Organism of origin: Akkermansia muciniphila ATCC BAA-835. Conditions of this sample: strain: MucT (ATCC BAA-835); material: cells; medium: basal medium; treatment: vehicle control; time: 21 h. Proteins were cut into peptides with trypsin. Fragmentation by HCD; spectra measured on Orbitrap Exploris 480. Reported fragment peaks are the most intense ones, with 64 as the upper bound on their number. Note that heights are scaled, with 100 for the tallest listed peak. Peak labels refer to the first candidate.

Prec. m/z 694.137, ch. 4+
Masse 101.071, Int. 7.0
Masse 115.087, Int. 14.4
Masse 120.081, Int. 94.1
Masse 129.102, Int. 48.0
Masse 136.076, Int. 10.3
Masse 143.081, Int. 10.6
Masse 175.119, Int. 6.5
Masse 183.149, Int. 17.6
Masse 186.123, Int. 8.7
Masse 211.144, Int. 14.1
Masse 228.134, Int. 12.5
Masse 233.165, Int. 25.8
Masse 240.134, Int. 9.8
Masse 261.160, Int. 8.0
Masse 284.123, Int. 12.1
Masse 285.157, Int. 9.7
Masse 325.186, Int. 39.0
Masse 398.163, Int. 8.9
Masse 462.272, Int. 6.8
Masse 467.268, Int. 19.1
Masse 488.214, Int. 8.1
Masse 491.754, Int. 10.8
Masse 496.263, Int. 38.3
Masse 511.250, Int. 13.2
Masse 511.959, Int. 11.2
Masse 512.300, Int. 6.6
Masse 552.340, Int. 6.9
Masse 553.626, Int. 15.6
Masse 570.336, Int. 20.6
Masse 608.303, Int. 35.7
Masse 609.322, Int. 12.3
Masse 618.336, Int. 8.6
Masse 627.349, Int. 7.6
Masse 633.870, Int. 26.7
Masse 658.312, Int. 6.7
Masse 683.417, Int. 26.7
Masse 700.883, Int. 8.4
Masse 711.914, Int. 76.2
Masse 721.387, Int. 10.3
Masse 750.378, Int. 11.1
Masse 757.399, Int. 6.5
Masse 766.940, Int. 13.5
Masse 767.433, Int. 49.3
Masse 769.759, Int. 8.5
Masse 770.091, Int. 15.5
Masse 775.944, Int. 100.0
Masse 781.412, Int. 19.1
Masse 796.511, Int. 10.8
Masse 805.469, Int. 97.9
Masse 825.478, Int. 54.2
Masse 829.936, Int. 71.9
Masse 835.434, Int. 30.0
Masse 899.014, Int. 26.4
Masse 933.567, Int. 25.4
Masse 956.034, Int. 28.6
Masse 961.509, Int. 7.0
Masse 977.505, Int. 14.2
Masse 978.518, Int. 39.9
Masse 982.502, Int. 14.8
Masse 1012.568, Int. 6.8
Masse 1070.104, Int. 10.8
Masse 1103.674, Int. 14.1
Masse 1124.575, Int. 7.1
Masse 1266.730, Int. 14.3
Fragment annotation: 175.119 y1 +R, 496.263 y4 +PHS, 805.469 y7 +PVL, 933.567 y8 +K, 1103.674 y10 +GL, 552.340 y10(2+), 1266.730 y11 +Y, 633.870 y11(2+), 711.914 y13(2+) +GV, 775.944 y14(2+) +Q, 825.478 y15(2+) +V, 899.014 y16(2+) +F, 956.034 y17(2+) +N, 1012.568 y18(2+) +I, 769.759 y21(3+) +PAD, 143.081 b2 +AA, 240.134 b3 +P, 750.378 b8, 977.505 b10 +IN, 1124.575 b11 +F, 766.940 y14-H2O(2+), 767.433 y14-NH3(2+), 115.087 a2, 183.149 internal-PI-CO, 211.144 internal-PI, 228.134 internal-IN, 284.123 internal-PAD, 285.157 internal-VQG, 325.186 internal-PIN, 462.272 internal-YGLK, 511.250 internal-PADIN, 608.303 internal-PINPAD, 101.071 imm Q, 120.081 imm F, 136.076 imm Y, 770.091 y21(3+) M+1
Proposed sequence: AAPINPADINFVQGVYGLKPVLPHSR
Match probability: 0.99
Competing matches: none
Elemental formula: C128H201N35O34 | Calculated monoisotopic mass: 2772.5075 Da | Source protein: enoyl-[acyl-carrier-protein] reductase (Amuc_1190, B2URD0) | Location: 41-66 | Observed mass: 2772.519 Da